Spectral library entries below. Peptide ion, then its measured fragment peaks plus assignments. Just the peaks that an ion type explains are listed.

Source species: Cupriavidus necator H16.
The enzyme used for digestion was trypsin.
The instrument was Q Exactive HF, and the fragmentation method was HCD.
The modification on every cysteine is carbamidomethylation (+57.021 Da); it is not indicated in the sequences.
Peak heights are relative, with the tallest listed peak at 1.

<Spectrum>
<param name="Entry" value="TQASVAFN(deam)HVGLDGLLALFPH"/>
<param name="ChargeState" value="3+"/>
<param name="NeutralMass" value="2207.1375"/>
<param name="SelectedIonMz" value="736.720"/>
<mz_array>156.077 212.103 230.114 235.119 253.130 283.140 301.151 370.172 400.197 584.318 605.302 752.400 825.936 861.455 954.503 990.021 1152.645 1503.797</mz_array>
<intensity_array>0.36 0.08 0.72 0.39 1.00 0.07 0.22 0.09 0.14 0.07 0.07 0.09 0.09 0.09 0.07 0.07 0.12 0.08</intensity_array>
<ion>"y1" "b2-H2O" "b2" "y2-H2O" "y2" "b3-H2O" "b3" "b4-H2O" "y3" "y5" "b12-NH3++" "y14++" "y15++" "y16++" "y18++" "y19++" "y11" "y14"</ion>
</Spectrum>
How sure: 0.95

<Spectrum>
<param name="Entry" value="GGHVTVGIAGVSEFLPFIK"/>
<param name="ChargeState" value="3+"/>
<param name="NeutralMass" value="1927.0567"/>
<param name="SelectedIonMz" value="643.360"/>
<mz_array>147.113 157.097 189.087 199.072 217.082 217.134 226.119 244.129 245.129 252.109 260.197 351.178 358.212 364.150 396.722 407.265 425.232 434.214 452.224 504.318 533.283 551.294 590.305 608.315 617.402 703.393 721.402 764.471 774.427 792.437 821.465 831.447 849.458 875.506 893.513 948.527 962.535 980.545 1079.613 1136.636 1164.602</mz_array>
<intensity_array>0.12 0.04 0.10 0.04 0.18 0.06 0.04 0.04 0.23 0.09 0.15 0.09 0.17 0.13 0.04 0.05 0.06 0.05 0.07 1.00 0.11 0.11 0.05 0.32 0.17 0.06 0.26 0.39 0.04 0.16 0.04 0.05 0.62 0.03 0.18 0.09 0.03 0.62 0.04 0.11 0.03</intensity_array>
<ion>"y1" "int VG" "int SE-CO" "int SE-H2O" "int SE" "int PF-CO" "int GVS-H2O" "int GVS" "int PF" "b3" "y2" "b4" "int FLP" "int SEF" "b9++" "y3" "b10++" "b5-H2O" "b5" "y4" "b6-H2O" "b6" "b7-H2O" "b7" "y5" "b8-H2O" "b8" "y6" "b9-H2O" "b9" "a10" "b10-H2O" "b10" "y7-H2O" "y7" "b11" "y8-H2O" "y8" "y9" "y10" "b13"</ion>
</Spectrum>
How sure: 0.99